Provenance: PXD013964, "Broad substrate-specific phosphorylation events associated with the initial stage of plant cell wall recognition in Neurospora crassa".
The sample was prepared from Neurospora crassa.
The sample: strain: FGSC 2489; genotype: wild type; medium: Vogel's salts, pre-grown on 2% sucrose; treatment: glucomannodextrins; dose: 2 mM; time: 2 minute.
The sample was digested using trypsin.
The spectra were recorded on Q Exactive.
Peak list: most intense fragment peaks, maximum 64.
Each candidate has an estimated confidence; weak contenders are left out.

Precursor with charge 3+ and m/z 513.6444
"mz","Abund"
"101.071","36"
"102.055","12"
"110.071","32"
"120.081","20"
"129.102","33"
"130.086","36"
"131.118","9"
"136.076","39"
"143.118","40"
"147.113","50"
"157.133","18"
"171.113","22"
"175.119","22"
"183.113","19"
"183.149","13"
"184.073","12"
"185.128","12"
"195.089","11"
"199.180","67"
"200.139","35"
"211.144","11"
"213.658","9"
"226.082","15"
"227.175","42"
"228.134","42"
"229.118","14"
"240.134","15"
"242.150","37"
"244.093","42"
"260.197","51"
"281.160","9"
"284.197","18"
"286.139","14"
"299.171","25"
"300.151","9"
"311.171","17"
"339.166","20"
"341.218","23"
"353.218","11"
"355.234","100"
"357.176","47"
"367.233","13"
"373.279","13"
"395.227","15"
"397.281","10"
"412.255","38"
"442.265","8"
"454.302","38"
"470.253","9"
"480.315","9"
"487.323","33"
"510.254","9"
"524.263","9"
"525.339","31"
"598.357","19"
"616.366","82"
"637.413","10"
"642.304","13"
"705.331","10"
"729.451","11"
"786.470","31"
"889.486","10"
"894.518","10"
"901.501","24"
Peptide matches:
1) IIQVALDGLENILK	0.99
Modifications: none
Elemental formula: C70H123N17O21
Calculated monoisotopic mass: 1537.9079 Da
Precursor mass error: +2.2 ppm
Backbone bonds with an ion: 12 of 13
Protein: Importin subunit alpha (NCU01249, Q1K6K3)
Taxon: Neurospora crassa
Peaks accounted for: immonium Q = 101.071; immonium E = 102.055; y1-H2O = 129.102; y1-NH3 = 130.086; internal-VA-CO = 143.118; y1 = 147.113; internal-AL-CO = 157.133; internal-VA = 171.113; internal-AL = 185.128; a2 = 199.180; internal-QV-CO = 200.139; internal-EN-H2O = 226.082; b2 = 227.175; internal-QV = 228.134; internal-LD = 229.118; internal-IQ = 242.150; internal-EN = 244.093; y2 = 260.197; internal-VAL = 284.197; internal-LDG = 286.139; internal-QVA = 299.171; internal-LEN-H2O = 339.166; internal-IQV = 341.218; b3 = 355.234; internal-LEN = 357.176; y3 = 373.279; internal-IQVA = 412.255; b4 = 454.302; y4 = 487.323; b5 = 525.339; y5-H2O = 598.357; y5 = 616.366; y6 = 729.451; y7 = 786.470; y8 = 901.501